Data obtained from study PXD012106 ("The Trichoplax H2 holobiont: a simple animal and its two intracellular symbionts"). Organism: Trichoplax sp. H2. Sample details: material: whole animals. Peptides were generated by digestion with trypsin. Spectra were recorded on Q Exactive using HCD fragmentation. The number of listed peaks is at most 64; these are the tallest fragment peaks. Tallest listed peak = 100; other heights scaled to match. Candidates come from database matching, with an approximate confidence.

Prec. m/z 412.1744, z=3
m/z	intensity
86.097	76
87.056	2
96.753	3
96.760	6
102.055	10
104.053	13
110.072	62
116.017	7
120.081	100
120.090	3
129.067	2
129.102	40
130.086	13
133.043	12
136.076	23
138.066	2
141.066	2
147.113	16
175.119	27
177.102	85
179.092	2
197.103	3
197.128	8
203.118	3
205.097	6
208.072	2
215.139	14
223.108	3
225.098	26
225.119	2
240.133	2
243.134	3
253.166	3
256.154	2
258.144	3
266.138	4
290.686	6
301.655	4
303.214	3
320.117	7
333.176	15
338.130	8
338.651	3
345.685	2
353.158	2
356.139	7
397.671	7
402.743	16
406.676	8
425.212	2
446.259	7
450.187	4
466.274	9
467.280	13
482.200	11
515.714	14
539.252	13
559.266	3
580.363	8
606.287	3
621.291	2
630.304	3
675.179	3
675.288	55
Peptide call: GFMSHPQC[Carbamidomethyl]DR
Confidence: 98%
Competing matches: none
Molecular formula: C50H75N17O16S2
Error: -0.4 ppm
Bonds covered: 5 of 9
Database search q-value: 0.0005
Protein match: dihydrofolate reductase (TRIADDRAFT_52382, B3RI81)
Location: 114-123
Order taken from the database: G1-F2, P6-D9
Fragment assignments:
86.097	76	?
87.056	2	?
96.753	3	?
96.760	6	?
102.055	10	?
104.053	13	imm. M
110.072	62	imm. H
116.017	7	?
120.081	100	imm. F
120.090	3	?
129.067	2	?
129.102	40	?
130.086	13	?
133.043	12	imm. C(cam)
136.076	23	?
138.066	2	?
141.066	2	?
147.113	16	?
175.119	27	y1
177.102	85	a2
179.092	2	?
197.103	3	int SH-CO
197.128	8	?
203.118	3	?
205.097	6	b2
208.072	2	?
215.139	14	?
223.108	3	?
225.098	26	int SH
225.119	2	?
240.133	2	?
243.134	3	?
253.166	3	?
256.154	2	?
258.144	3	?
266.138	4	?
290.686	6	?
301.655	4	?
303.214	3	?
320.117	7	?
333.176	15	?
338.130	8	int MSH-H2O
338.651	3	?
345.685	2	?
353.158	2	?
356.139	7	int MSH
397.671	7	y6-H2O++
402.743	16	?
406.676	8	y6++
425.212	2	?
446.259	7	?
450.187	4	y7++
466.274	9	?
467.280	13	?
482.200	11	?
515.714	14	y8++
539.252	13	?
559.266	3	?
580.363	8	?
606.287	3	?
621.291	2	?
630.304	3	?
675.179	3	?
675.288	55	y5